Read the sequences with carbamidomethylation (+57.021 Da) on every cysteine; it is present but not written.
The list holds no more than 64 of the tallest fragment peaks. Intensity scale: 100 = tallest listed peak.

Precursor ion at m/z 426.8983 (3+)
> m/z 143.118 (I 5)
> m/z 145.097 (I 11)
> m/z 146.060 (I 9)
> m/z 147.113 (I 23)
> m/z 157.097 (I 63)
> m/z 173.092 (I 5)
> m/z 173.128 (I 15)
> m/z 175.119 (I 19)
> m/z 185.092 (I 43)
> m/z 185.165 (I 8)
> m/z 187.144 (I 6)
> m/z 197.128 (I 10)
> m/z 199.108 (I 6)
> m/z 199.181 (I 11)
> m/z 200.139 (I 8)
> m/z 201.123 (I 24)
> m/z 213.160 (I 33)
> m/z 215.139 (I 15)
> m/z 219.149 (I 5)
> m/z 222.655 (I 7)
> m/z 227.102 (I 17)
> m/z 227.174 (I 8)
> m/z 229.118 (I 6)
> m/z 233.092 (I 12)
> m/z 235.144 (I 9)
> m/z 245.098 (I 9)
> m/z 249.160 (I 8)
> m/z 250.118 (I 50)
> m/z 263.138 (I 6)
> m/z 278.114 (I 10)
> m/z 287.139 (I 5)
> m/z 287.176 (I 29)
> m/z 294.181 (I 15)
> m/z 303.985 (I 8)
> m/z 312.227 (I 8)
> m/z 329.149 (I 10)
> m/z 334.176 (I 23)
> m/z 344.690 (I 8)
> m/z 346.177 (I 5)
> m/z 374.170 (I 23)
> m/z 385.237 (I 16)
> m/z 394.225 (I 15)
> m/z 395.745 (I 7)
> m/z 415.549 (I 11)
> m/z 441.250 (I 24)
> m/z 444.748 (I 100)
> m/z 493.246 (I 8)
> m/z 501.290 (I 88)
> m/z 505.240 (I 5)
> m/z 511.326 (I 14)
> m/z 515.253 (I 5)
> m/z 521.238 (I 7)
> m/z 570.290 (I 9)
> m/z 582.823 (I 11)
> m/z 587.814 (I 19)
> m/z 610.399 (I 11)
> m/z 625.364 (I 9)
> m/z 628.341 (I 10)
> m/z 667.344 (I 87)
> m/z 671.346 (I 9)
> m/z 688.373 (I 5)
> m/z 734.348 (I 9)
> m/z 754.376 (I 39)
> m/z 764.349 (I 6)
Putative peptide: NYITVDELRR
ID confidence: 99%
Mods: none
Chemical formula: C55H91N17O18
Monoisotopic mass: 1277.6728 Da
Error: +0.2 ppm
Explained intensity: 33%
Backbone bonds with an ion: 8 of 9
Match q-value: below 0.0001
Organism: Bos taurus
Stretches of unproven order: L8-R9
Peak identities:
| m/z | ion |
|---|---|
| 175.119 | y(1)+ |
| 222.655 | y(3)++ |
| 287.176 | y(4)++ |
| 688.373 | y(5)+ |
| 344.690 | y(5)++ |
| 394.225 | y(6)++ |
| 444.748 | y(7)++ |
| 501.290 | y(8)++ |
| 582.823 | y(9)++ |
| 278.114 | b(2)+ |
| 671.346 | y(5)-NH3+ |
| 374.170 | b(3)-NH3+ |
| 250.118 | a(2)+ |

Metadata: Sample: Bos taurus. Experimental condition: material: testes parenchyma. Protein cleavage by trypsin. Acquisition details: instrument Q Exactive, fragmentation HCD.